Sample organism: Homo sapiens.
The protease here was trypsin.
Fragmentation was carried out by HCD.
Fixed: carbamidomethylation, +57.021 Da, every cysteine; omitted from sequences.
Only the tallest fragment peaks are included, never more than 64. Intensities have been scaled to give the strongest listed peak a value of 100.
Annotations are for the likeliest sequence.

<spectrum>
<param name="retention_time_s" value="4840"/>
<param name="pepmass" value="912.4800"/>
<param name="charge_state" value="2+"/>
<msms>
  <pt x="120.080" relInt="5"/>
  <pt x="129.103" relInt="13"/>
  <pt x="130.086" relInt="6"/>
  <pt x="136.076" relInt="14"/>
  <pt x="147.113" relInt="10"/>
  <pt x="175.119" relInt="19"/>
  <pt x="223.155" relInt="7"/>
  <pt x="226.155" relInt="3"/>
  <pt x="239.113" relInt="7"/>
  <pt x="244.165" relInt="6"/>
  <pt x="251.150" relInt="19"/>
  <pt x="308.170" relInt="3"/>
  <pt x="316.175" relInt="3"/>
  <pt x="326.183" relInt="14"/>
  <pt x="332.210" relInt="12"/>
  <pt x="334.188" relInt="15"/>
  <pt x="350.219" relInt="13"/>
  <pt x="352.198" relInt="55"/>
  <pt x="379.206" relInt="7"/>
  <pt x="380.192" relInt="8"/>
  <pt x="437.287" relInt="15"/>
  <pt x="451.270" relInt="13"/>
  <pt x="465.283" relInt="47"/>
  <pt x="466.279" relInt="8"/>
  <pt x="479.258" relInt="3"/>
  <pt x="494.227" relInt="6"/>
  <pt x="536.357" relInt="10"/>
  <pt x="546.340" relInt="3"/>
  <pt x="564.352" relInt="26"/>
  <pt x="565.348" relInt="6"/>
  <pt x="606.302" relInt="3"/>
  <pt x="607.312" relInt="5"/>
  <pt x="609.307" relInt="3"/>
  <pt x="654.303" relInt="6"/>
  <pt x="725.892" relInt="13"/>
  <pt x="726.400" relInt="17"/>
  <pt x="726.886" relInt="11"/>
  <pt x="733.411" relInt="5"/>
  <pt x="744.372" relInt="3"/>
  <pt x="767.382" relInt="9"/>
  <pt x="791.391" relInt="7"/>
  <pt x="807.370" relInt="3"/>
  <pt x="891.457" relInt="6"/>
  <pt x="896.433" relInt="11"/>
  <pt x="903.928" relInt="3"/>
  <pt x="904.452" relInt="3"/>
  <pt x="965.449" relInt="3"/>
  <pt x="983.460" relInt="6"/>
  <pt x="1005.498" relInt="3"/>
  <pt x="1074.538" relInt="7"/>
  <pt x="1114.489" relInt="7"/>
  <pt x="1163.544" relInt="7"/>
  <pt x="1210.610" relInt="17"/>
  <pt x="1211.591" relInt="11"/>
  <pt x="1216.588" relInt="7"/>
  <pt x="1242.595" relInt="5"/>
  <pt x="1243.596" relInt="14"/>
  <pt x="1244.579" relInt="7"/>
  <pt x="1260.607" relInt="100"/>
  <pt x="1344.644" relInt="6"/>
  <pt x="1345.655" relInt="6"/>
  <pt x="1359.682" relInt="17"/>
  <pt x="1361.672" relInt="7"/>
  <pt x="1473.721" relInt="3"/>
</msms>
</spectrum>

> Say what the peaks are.
147.113 y1 +K; 494.227 y4 +ESM; 607.312 y5 +L; 744.372 y6 +H; 1163.544 y10; 1260.607 y11 +P; 1359.682 y12 +V; 352.198 b3 +ITH; 465.283 b4 +L; 564.352 b5 +V; 129.103 y1-H2O; 130.086 y1-NH3; 1242.595 y11-H2O; 1243.596 y11-NH3; 334.188 b3-H2O; 546.340 b5-H2O; 437.287 a4; 536.357 a5; 223.155 HL-CO internal; 239.113 TH internal; 251.150 HL internal; 350.219 HLV internal; 380.192 HLE internal; 451.270 THLV internal; 654.303 PGTFNH internal; 120.080 F immonium

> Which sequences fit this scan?
ITHLVPGTFNHLESMK - very strong

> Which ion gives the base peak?
The peak at m/z 1260.607 belongs to y11, i.e. the last 11 residues (PGTFNHLESMK), charge 1+.

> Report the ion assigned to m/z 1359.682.
That peak, m/z 1359.682, is y12: the last 12 residues (VPGTFNHLESMK), charge 1+.

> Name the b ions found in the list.
b3, b4 and b5.

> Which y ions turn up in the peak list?
y1, y4, y5, y6, y10, y11 and y12.